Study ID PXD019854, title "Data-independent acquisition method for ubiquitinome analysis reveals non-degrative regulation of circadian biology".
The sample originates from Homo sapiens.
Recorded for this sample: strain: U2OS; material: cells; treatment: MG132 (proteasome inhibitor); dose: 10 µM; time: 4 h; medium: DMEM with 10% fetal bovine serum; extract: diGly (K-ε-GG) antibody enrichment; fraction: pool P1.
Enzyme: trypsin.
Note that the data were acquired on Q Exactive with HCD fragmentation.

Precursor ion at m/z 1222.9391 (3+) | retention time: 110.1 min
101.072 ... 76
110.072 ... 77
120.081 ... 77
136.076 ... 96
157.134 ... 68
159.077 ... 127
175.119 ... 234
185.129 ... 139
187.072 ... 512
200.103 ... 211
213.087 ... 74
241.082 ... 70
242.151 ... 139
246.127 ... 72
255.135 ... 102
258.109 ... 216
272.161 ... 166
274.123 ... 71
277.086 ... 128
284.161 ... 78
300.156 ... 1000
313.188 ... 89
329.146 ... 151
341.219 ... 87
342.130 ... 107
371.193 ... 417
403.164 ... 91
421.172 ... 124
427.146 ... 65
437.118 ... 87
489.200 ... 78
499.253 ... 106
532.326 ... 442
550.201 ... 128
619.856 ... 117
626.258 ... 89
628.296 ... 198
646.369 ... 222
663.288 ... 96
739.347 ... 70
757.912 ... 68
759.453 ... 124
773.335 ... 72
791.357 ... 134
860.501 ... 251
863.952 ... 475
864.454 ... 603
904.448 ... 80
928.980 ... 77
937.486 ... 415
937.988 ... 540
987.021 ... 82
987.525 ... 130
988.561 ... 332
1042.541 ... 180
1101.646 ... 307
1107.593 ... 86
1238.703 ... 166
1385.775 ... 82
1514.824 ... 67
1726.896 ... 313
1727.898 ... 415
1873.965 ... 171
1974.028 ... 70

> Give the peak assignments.
101.072 -> imm Q; 110.072 -> imm H; 120.081 -> imm F; 136.076 -> imm Y; 157.134 -> AL-CO internal; 159.077 -> a2; 175.119 -> y1; 185.129 -> AL internal; 187.072 -> b2; 200.103 -> AQ internal; 213.087 -> PD internal; 242.151 -> IQ internal; 246.127 -> C(+57.02)I-CO internal; 258.109 -> QE internal; 272.161 -> a3; 274.123 -> C(+57.02)I internal; 277.086 -> M(+15.99)E internal; 300.156 -> b3; 313.188 -> LAQ internal; 329.146 -> AQE internal; 341.219 -> IQV internal; 342.130 -> PDE internal; 371.193 -> b4; 403.164 -> EC(+57.02)I internal; 421.172 -> QEY internal; 437.118 -> M(+15.99)EC(+57.02) internal; 489.200 -> FPDE internal; 499.253 -> b5; 532.326 -> y4; 550.201 -> LM(+15.99)EC(+57.02) internal; 619.856 -> y10++; 626.258 -> PDEFH internal; 628.296 -> b6; 646.369 -> y5; 739.347 -> PDEFHL internal; 757.912 -> y12++; 759.453 -> y6; 791.357 -> b7; 860.501 -> y7; 863.952 -> y14++; 864.454 -> y14++ M+1; 904.448 -> b8; 928.980 -> y15-NH3++; 937.486 -> y15++; 937.988 -> y15++ M+1; 987.021 -> y16++; 987.525 -> y16++ M+1; 988.561 -> y8; 1042.541 -> y17-NH3++; 1101.646 -> y9; 1107.593 -> y18++; 1238.703 -> y10; 1385.775 -> y11; 1514.824 -> y12; 1726.896 -> y14; 1727.898 -> y14 M+1; 1873.965 -> y15

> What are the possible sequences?
DALAQEYLM(+15.99)EC(+57.02)IIQVFPDEFHLQTLNPFLR (confidence 99%)

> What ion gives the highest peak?
Ion: b3. m/z: 300.156. Corresponds to the first 3 residues (DAL), charge 1+.

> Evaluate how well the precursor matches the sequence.
Calculation gives m/z 1222.9372, hence an error of +1.5 ppm.

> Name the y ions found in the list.
y1, y4, y5, y6, y7, y8, y9, y10, y11, y12, y14, y15, y16 and y18.

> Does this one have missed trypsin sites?
No missed cleavages.